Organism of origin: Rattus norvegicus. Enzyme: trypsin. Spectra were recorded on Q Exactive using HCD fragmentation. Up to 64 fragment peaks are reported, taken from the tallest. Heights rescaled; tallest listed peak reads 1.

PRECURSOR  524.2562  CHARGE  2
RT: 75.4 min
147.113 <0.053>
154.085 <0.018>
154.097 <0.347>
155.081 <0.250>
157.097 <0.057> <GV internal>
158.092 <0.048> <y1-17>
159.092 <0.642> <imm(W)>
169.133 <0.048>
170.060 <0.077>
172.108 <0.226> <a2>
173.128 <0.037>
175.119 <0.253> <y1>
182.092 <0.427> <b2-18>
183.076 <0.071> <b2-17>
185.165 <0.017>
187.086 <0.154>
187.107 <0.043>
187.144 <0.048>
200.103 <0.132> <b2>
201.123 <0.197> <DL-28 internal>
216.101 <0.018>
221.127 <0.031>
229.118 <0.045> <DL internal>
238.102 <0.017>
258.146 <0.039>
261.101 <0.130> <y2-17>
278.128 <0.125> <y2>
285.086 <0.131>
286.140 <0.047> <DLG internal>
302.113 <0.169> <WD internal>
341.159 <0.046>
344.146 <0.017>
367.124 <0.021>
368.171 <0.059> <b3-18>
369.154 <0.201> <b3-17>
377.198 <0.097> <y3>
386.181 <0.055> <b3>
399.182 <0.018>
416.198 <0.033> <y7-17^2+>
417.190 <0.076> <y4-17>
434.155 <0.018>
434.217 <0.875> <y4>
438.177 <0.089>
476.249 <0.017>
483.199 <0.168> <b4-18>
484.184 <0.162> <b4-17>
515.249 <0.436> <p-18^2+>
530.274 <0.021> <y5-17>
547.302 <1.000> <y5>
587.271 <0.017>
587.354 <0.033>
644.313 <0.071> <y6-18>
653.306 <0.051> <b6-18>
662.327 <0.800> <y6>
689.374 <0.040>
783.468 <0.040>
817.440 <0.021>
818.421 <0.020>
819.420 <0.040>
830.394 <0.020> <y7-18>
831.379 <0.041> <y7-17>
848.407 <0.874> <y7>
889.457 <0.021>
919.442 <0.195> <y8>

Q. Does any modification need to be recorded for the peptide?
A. None.

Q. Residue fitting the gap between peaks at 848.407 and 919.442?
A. It works out to 71.035, which fits alanine (A) (residue mass 71.037).

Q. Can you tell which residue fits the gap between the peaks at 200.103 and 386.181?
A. The spacing of 186.078 matches tryptophan (W), whose residue mass is 186.079.

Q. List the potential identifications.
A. QAWDLGVCR 99%